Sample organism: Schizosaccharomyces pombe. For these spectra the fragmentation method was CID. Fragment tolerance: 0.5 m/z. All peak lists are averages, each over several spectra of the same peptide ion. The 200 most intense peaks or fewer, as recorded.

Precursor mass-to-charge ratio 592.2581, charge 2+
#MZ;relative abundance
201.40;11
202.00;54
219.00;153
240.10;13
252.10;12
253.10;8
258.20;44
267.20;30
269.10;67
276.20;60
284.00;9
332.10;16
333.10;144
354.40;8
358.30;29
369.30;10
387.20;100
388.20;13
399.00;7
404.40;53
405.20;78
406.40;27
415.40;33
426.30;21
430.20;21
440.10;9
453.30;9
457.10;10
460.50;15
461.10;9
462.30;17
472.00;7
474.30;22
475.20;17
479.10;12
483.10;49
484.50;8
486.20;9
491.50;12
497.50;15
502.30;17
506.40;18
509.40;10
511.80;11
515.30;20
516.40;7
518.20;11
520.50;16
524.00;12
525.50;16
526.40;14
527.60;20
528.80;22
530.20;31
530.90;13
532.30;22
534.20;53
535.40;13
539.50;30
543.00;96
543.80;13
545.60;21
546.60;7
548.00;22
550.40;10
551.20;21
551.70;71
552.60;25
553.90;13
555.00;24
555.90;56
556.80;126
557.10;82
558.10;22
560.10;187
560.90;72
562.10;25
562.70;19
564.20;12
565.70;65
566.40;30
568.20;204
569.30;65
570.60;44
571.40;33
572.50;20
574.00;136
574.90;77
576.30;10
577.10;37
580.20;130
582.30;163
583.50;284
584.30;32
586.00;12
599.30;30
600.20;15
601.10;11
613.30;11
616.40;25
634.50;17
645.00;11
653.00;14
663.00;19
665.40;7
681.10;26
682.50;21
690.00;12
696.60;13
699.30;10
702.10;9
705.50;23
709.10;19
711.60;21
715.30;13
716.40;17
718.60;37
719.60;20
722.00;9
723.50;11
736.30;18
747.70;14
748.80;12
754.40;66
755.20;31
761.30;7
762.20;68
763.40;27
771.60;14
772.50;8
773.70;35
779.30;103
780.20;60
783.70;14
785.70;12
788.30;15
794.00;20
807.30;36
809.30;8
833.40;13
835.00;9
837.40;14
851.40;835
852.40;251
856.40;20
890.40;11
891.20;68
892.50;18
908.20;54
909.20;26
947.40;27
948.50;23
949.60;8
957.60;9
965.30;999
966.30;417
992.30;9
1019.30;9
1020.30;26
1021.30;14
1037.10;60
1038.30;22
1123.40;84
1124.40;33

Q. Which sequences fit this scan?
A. AM[+15.9949]NPWYEEK (prob. 0.99)

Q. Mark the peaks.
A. 219.00 (b2+) | 258.20 (y2-H2O+) | 276.20 (y2+) | 333.10 (b3+) | 387.20 (y3-H2O+) | 405.20 (y3+) | 406.40 (y3+ isotope) | 430.20 (b4+) | 551.20 (y4-NH3+) | 556.80 (y8++) | 568.20 (y4+) | 569.30 (y4+ isotope) | 583.50 (prec-H2O++) | 599.30 (b5-NH3+) | 600.20 (b5-NH3+ isotope) | 754.40 (y5+) | 762.20 (b6-NH3+) | 779.30 (b6+) | 780.20 (b6+ isotope) | 851.40 (y6+) | 852.40 (y6+ isotope) | 947.40 (y7-H2O+) | 965.30 (y7+) | 966.30 (y7+ isotope) | 1020.30 (b8-NH3+) | 1021.30 (b8-NH3+ isotope)